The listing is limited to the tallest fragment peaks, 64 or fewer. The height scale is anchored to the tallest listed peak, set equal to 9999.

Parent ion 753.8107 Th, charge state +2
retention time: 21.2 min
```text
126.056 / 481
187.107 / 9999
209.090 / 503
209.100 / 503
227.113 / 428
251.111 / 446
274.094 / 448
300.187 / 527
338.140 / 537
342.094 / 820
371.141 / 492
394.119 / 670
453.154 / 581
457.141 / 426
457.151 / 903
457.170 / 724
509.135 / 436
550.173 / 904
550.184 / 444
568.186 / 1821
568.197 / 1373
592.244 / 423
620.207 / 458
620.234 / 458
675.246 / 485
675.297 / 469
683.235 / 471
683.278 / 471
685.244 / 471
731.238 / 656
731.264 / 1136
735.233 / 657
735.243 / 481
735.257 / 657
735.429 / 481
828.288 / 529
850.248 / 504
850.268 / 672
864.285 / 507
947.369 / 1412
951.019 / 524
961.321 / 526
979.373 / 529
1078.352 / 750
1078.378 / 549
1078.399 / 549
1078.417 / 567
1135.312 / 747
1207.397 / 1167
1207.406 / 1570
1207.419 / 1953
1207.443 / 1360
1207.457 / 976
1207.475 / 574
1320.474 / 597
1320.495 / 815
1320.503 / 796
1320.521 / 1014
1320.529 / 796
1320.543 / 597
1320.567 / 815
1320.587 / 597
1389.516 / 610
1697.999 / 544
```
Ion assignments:
187.107 y(2)
300.187 y(3)
864.285 b(7)
1078.378 b(9)
1207.419 b(10)
1320.503 b(11)
209.090 b(2)-H2O
453.154 b(4)-H2O
568.186 b(5)-H2O
394.119 internal DDY
457.151 internal PEDD
735.243 internal PEDDYD
Sequences that fit:
  EPEDDYDDVEIPA (probable, 90%)
Mods: none
Elemental formula: C64H91N13O29
Precursor error: +1.5 ppm
Explained intensity: 35%
Bond coverage: 4 of 12
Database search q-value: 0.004
Protein: SLP adapter and CSK-interacting membrane protein (SCIMP, Q6UWF3)
Residues whose order the peaks leave open: E1-D7, D8-V9, P12-A13

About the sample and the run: Species: Homo sapiens. Sample details: run type: fraction series; strain: IHW09004; material: HLA-homozygous B lymphoblastoid cells; medium: RPMI with 15% fetal bovine serum and sodium pyruvate; extract: HLA-DQ-bound peptides (SPVL3 antibody affinity eluate); fraction: RP-HPLC fraction 20. The samples were not digested with a protease. The mass spectrometer used for acquisition was TripleTOF 5600.